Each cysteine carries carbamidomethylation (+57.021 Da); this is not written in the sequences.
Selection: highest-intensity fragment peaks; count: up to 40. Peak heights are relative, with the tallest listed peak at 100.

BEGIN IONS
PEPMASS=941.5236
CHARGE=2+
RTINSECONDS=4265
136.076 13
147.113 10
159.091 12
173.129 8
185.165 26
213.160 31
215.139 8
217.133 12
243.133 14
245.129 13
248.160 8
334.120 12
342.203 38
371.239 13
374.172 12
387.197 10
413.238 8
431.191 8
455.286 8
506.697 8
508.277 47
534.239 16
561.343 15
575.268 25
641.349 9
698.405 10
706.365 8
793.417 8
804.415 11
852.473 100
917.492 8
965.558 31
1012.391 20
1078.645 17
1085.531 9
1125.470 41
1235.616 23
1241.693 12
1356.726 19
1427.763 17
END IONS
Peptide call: VLELADYIIPGHGPIFK (99%)
PTMs: none | Elemental formula: C91H140N20O23 | Theoretical neutral mass: 1881.0400 Da | Error: -3.9 ppm | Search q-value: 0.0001 | Protein match: Metallo-beta-lactamase domain-containing protein 1 (PSYICH_LOCUS14665, A0A9P0D978) | Taxon: Psylliodes chrysocephalus | Precursor neutral mass: 1881.033 Da | Stretches of unproven order: V1-L2, P10-G11, G13-F16
Assignments:
ion	m/z
imm Y	136.076
y1	147.113
a2	185.165
b2	213.160
internal-LE-CO	215.139
internal-LE	243.133
b3	342.203
b4	455.286
y5	561.343
b6	641.349
y6	698.405
b7	804.415
y8	852.473
b8	917.492
y9	965.558
y10	1078.645
y11	1241.693
y12	1356.726
y13	1427.763
Another precursor seems to contribute: SQQCADHNAIPFEGALYEWVPYTK, charge 3, m/z 942.11; its peaks: y2 248.160, y4 508.277, b9 1012.391, y8 1085.531, b10 1125.470

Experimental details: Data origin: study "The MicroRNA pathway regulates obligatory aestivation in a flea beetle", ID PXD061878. Species sampled: Psylliodes chrysocephalus. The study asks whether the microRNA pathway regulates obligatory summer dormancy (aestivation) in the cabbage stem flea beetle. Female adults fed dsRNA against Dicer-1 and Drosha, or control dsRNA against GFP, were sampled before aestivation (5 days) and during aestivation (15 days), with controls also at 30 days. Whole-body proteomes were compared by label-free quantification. Conditions of this sample: material: whole body, adult females (pool of 4). Digested with trypsin. Mass spectrometer: Q Exactive. Fragmentation method: HCD.